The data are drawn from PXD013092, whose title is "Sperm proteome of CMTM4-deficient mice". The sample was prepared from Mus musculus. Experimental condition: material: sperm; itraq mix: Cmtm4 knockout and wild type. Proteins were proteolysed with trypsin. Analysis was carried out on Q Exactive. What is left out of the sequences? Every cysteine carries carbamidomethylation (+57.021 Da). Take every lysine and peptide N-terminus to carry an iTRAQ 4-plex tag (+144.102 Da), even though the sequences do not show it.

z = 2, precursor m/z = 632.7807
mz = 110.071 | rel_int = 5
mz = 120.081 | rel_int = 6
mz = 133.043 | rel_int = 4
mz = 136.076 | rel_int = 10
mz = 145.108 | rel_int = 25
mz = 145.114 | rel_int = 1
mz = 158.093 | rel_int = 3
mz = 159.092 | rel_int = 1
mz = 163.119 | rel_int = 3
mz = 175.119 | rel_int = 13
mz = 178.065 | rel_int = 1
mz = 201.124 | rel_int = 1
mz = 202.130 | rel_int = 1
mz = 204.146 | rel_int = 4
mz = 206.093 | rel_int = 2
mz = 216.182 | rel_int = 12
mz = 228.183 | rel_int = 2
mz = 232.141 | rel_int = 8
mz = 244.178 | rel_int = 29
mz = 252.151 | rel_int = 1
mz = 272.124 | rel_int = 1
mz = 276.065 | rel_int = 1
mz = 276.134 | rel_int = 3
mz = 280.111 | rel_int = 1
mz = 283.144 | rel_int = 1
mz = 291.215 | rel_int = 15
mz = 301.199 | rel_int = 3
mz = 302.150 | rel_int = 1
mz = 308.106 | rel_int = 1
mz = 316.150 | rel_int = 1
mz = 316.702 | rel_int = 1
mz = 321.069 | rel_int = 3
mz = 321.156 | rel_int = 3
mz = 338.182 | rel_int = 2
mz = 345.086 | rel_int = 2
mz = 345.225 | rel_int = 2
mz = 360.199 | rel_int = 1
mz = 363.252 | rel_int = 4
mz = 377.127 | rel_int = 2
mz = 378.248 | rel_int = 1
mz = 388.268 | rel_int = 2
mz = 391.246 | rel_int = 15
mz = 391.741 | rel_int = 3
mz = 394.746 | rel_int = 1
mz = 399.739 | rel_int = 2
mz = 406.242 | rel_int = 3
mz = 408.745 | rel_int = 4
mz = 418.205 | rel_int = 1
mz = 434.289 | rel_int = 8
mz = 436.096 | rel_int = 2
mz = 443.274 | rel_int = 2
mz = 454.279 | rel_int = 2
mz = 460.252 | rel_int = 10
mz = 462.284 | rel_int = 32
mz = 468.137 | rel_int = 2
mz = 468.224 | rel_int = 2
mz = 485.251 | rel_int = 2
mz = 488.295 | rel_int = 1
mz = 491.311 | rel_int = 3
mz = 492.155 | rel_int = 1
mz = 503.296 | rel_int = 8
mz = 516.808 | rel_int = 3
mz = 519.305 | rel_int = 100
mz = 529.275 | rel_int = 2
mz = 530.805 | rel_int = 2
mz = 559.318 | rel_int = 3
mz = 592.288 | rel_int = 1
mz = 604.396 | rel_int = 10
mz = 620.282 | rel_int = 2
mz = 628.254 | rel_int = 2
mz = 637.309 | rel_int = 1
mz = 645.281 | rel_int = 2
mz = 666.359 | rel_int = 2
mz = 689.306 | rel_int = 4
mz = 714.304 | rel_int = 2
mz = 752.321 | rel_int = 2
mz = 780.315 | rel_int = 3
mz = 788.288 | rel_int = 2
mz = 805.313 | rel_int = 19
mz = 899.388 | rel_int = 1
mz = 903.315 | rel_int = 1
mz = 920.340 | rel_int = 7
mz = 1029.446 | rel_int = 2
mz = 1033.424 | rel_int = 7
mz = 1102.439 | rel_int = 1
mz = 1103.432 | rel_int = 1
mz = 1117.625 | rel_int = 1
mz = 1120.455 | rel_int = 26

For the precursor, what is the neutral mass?
The calculation (m/z − 1.00728) × 2 returns 1263.547 Da.

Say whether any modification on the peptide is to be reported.
Nope.

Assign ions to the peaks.
m/z 175.119: y1 +R
m/z 338.182: y2 +Y
m/z 485.251: y3 +F
m/z 645.281: y4 +C
m/z 805.313: y5 +C
m/z 920.340: y6 +D
m/z 1033.424: y7 +L
m/z 232.141: b1 +S
m/z 345.225: b2 +L
m/z 460.252: b3 +D
m/z 620.282: b4 +C
m/z 780.315: b5 +C
m/z 158.093: y1-NH3
m/z 321.156: y2-NH3
m/z 468.224: y3-NH3
m/z 628.254: y4-NH3
m/z 788.288: y5-NH3
m/z 903.315: y6-NH3
m/z 204.146: a1
m/z 592.288: a4
m/z 752.321: a5
m/z 436.096: DCC internal
m/z 468.137: CCF internal
m/z 120.081: immonium F
m/z 133.043: immonium C(cam)
m/z 136.076: immonium Y
m/z 145.108: whole tag

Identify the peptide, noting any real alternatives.
SLDCCFYR
Probability correct: 99%

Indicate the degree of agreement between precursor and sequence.
We calculate m/z 632.7822, so the error is -2.3 ppm.

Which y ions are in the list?
y1, y2, y3, y4, y5, y6 and y7.